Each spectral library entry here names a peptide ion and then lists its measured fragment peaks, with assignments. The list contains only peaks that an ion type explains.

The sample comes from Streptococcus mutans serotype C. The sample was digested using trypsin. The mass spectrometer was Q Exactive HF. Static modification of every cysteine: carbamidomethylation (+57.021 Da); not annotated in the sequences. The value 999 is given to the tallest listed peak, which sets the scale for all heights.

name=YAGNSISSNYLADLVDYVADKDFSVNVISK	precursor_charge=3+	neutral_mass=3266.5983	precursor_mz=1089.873
| m/z | RA | Ion |
| :--- | :--- | :--- |
| 234.145 | 968 | y2 |
| 235.108 | 908 | b2 |
| 241.093 | 359 | int. GNS-H2O |
| 243.109 | 278 | int. AGN |
| 259.104 | 459 | int. GNS |
| 292.128 | 445 | b3 |
| 300.156 | 297 | int. LAD |
| 347.227 | 757 | y3 |
| 406.171 | 356 | b4 |
| 452.177 | 338 | int. SSNY |
| 493.201 | 294 | b5 |
| 588.273 | 288 | b6-H2O |
| 746.434 | 341 | y7 |
| 893.510 | 539 | y8 |
| 1008.529 | 460 | y9 |
| 1136.634 | 528 | y10 |
| 1251.655 | 467 | y11 |
| 1322.694 | 974 | y12 |
| 1331.676 | 403 | y24++ |
| 1421.758 | 526 | y13 |
| 1584.820 | 575 | y14 |
| 1699.850 | 999 | y15 |
| 1798.935 | 581 | y16 |
Assignment confidence: 99%

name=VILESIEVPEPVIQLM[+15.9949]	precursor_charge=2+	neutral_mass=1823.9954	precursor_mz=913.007
| m/z | RA | Ion |
| :--- | :--- | :--- |
| 166.052 | 856 | y1 |
| 169.134 | 264 | int. VP-CO |
| 185.164 | 308 | a2 |
| 197.128 | 365 | int. VP |
| 213.159 | 492 | b2 |
| 215.138 | 220 | y2-CH4SO |
| 227.102 | 349 | int. PE |
| 242.150 | 357 | int. IQ |
| 243.132 | 262 | int. LE |
| 279.137 | 999 | y2 |
| 310.211 | 282 | int. PVI |
| 312.155 | 296 | int. LES-H2O |
| 324.155 | 192 | int. PEP |
| 326.241 | 177 | b3 |
| 330.164 | 292 | int. LES |
| 389.184 | 399 | y3-H2O |
| 390.167 | 307 | y3-NH3 |
| 407.194 | 242 | y3 |
| 423.222 | 487 | int. VPEP |
| 429.233 | 244 | int. SIEV |
| 438.270 | 486 | int. PVIQ |
| 455.285 | 238 | b4 |
| 520.282 | 228 | y4 |
| 524.307 | 366 | b5-H2O |
| 536.307 | 341 | int. PEPVI |
| 542.317 | 264 | b5 |
| 551.353 | 237 | int. PVIQL |
| 637.394 | 223 | b6-H2O |
| 664.363 | 379 | int. PEPVIQ |
| 716.400 | 543 | y6 |
| 784.445 | 439 | b7 |
| 883.518 | 209 | b8 |
| 942.494 | 537 | y8 |
Assignment confidence: 99%